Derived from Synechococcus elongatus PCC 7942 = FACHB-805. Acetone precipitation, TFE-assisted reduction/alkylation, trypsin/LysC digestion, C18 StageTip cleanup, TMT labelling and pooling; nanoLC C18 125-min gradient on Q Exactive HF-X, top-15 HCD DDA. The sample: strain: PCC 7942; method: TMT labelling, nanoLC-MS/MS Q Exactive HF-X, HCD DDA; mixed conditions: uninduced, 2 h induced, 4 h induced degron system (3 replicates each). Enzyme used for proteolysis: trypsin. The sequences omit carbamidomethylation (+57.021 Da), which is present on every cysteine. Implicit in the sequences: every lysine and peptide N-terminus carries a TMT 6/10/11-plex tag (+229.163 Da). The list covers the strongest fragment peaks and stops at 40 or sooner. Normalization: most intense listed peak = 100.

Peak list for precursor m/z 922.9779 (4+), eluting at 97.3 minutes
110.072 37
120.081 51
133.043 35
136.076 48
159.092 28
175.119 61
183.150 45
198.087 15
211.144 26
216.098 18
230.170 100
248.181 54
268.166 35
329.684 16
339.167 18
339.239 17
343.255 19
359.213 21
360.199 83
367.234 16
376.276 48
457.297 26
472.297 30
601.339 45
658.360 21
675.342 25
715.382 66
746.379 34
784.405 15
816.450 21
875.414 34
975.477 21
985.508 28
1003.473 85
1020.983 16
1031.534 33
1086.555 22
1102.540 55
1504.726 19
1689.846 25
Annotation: 133.043 [immonium C(cam)] | 175.119 [y1] | 230.170 [whole tag] | 268.166 [int(PIG)] | 359.213 [b1] | 360.199 [y3] | 367.234 [int(VPIG)] | 472.297 [b2] | 601.339 [b3] | 658.360 [b4] | 675.342 [y6] | 715.382 [b5] | 746.379 [y7] | 875.414 [b6] | 975.477 [a7] | 985.508 [y10-CH4SO] | 1003.473 [b7] | 1086.555 [y11-CH4SO] | 1102.540 [b8]
Best hit: ELEGGCQVPIGVNTAIADGTLTLTGM(+15.99)VASLDGQR
Assignment confidence: 90%
Calculated mass: 3687.8651 Da; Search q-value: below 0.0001; Precursor neutral mass: 3687.882 Da; Order not shown by the fragments: P9-V27, S29-D31, G32-Q33